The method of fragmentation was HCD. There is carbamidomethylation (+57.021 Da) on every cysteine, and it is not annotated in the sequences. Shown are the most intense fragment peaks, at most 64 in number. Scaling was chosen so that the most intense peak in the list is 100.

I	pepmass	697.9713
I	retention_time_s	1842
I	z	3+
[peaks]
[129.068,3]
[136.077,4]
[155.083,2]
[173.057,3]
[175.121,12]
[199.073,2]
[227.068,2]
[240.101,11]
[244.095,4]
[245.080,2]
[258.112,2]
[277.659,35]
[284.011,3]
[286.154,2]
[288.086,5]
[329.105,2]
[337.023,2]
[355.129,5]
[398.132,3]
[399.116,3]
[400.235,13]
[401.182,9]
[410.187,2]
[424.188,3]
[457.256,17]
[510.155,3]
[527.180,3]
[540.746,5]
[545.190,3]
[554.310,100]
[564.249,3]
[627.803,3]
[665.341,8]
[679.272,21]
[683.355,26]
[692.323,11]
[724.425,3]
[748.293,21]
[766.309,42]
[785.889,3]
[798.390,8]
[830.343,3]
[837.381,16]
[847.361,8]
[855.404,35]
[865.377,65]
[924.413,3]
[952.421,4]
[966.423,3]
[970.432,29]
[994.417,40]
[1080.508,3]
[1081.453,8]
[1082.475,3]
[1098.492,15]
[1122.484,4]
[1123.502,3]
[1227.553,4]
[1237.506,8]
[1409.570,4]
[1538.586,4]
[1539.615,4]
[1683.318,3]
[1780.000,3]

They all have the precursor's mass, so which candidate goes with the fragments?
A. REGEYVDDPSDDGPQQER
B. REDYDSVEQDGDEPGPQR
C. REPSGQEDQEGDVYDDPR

Which one? B, REDYDSVEQDGDEPGPQR. Tally of matched b and y ions: 2 for A, 20 for B and 2 for C.

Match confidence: secure
Peaks accounted for: 554.310 y_5; 865.377 b_7; 766.309 b_6; 994.417 b_8; 277.659 y_5^2; 855.404 y_8; 970.432 y_9; 683.355 y_6; 679.272 b_5; 748.293 b_6-H2O; 457.256 y_4; 837.381 a_7; 1098.492 y_10; 400.235 y_3; 175.121 y_1; 240.101 int(EQ-H2O); 401.182 b_3; 665.341 y_6-H2O; 1237.506 b_10; 798.390 y_7; 847.361 b_7-H2O; 288.086 int(DGD); 540.746 y_10-H2O^2; 1409.570 b_12; 244.095 int(QD); 1122.484 b_9; 952.421 y_9-H2O; 136.077 immonium Y; 966.423 a_8; 424.188 b_7-H2O^2; 564.249 b_4; 173.057 int(DG); 227.068 int(ED-H2O); 245.080 int(ED); 258.112 int(EQ); 286.154 b_2; 155.083 int(PG)